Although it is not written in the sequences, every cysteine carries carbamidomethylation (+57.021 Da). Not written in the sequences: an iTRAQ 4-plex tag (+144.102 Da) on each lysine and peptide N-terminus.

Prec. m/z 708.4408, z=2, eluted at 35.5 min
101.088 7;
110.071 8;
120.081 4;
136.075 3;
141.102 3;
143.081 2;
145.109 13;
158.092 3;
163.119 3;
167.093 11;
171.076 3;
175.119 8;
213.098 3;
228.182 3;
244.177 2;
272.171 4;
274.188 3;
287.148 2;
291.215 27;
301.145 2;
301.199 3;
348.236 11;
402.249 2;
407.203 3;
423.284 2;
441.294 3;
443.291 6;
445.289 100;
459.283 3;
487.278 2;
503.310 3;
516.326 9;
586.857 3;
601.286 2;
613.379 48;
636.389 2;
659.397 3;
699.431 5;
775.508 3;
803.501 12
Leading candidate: VTWKPAPGK, 99%
Formula: C59[13C]9H110N15[15N]3O14
Calculated mass: 1414.8662 Da
Precursor error: +0.6 ppm
Share of listed intensity explained: 74%
Cleavages seen: 7 of 8
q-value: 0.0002
Source protein: Collagen alpha-1(XII) chain (COL12A1, Q99715)
Taxon: Homo sapiens
Precursor neutral mass: 1414.867 Da
Peak identities:
  445.289 y3
  613.379 y5
  291.215 y1
  145.109 intact tag
  803.501 b4
  348.236 y2
  516.326 y4
  443.291 y6++
  699.431 parent-H2O++
  503.310 a3
  775.508 a4
  586.857 y8++
  441.294 int(KPA)
  459.283 int(WK)
  274.188 y1-NH3
  244.177 b1

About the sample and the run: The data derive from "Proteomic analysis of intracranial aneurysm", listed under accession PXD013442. Sample from Homo sapiens. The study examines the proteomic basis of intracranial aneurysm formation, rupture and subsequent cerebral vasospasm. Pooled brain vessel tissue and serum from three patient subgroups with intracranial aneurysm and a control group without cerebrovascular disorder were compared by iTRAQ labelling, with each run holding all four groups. Sample conditions: material: brain vessel tissue; groups in itraq mix: control and three intracranial aneurysm subgroups (pooled). Protease for the digest: trypsin. MS/MS on LTQ Orbitrap, fragmentation by HCD.